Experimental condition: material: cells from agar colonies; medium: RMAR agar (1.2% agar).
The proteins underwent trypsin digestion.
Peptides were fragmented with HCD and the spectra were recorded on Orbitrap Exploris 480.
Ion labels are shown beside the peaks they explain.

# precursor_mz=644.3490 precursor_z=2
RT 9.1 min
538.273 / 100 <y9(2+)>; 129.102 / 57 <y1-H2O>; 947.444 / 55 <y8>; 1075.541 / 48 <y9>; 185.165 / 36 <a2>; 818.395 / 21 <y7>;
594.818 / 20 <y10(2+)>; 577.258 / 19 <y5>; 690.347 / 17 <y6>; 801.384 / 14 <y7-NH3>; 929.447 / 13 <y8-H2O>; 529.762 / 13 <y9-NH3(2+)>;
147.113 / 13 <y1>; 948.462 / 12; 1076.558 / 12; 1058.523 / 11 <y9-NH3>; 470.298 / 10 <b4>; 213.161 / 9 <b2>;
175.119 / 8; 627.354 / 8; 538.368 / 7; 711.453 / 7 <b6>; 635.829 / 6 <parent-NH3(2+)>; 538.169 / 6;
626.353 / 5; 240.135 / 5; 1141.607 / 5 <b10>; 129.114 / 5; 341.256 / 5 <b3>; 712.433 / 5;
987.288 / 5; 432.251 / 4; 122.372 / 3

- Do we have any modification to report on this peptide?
  Modifications to report: none.

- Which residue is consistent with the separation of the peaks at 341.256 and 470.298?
  With a residue mass of 129.043, glutamate (E) matches the gap of 129.042.

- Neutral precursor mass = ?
  Subtract 1.00728 from the m/z and multiply the result by 2: 1286.683 Da.

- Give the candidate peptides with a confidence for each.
  VIKEQLSNNDK
Reliability: firm